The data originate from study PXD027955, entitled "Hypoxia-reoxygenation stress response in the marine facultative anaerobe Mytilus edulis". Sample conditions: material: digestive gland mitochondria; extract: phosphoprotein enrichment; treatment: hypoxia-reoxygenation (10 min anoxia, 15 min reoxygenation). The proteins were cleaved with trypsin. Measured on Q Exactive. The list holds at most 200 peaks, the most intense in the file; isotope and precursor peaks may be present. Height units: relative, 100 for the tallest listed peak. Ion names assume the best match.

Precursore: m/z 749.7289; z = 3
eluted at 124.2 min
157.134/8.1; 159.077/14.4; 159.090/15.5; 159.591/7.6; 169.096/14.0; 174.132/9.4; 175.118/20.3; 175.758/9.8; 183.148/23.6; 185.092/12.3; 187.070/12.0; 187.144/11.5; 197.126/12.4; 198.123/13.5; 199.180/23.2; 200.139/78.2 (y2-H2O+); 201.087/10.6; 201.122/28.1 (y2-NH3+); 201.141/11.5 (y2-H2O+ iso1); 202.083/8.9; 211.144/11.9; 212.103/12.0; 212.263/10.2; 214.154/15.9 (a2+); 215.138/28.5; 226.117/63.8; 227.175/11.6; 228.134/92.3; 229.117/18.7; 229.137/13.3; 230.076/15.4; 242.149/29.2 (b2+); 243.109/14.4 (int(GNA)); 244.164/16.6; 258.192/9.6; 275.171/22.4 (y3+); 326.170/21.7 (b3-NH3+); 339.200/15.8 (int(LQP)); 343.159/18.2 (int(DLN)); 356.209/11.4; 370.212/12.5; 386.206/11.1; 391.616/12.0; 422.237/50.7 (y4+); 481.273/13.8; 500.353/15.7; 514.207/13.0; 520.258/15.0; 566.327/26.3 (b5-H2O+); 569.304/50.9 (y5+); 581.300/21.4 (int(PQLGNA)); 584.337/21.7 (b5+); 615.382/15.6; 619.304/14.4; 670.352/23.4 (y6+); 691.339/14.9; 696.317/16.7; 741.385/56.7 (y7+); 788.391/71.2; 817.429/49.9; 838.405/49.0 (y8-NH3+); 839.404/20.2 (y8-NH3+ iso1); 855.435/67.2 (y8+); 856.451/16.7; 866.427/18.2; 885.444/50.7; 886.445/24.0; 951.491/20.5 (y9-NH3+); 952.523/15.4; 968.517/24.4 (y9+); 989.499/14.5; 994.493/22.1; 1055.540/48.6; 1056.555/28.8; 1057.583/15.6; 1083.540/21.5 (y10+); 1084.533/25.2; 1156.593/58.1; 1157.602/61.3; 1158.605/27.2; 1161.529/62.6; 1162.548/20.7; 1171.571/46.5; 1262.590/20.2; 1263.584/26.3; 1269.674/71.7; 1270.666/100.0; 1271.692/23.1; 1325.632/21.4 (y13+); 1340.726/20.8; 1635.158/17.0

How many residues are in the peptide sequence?
21 residues long.

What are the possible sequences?
QLTLQPQLGNADLNATFFGAK [99%]

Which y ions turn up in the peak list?
y3, y4, y5, y6, y7, y8, y9, y10 and y13.

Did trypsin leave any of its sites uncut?
There are none.